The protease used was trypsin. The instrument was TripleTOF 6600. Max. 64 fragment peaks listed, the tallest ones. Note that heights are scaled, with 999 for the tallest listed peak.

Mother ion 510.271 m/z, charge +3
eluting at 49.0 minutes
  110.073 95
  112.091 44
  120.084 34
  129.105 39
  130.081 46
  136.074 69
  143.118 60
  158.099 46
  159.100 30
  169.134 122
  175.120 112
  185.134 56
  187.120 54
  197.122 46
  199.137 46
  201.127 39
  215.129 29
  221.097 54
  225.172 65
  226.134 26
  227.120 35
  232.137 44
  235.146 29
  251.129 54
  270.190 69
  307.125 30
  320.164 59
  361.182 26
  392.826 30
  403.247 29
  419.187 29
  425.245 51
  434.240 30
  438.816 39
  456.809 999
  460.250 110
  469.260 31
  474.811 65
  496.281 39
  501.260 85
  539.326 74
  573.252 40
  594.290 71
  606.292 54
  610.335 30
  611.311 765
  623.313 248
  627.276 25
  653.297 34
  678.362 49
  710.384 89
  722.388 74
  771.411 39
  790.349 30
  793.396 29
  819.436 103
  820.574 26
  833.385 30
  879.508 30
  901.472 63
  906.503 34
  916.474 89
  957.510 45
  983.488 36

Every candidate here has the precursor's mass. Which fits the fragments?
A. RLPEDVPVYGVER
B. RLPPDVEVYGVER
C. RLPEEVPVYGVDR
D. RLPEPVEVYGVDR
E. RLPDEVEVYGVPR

RLPEDVPVYGVER, labeled A. Number of matched b and y ions: 10 for A, 6 for B, 3 for C, 3 for D and 5 for E.

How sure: strong
Marked peaks: 175.120 = y1 +R; 460.250 = y4 +GVE; 623.313 = y5 +Y; 722.388 = y6 +V; 819.436 = y7 +P; 270.190 = b2 +RL; 496.281 = b4 +PE; 611.311 = b5 +D; 710.384 = b6 +V; 906.503 = b8 +PV; 606.292 = y5-NH3; 901.472 = y8-NH3; 594.290 = b5-NH3; 136.074 = imm. Y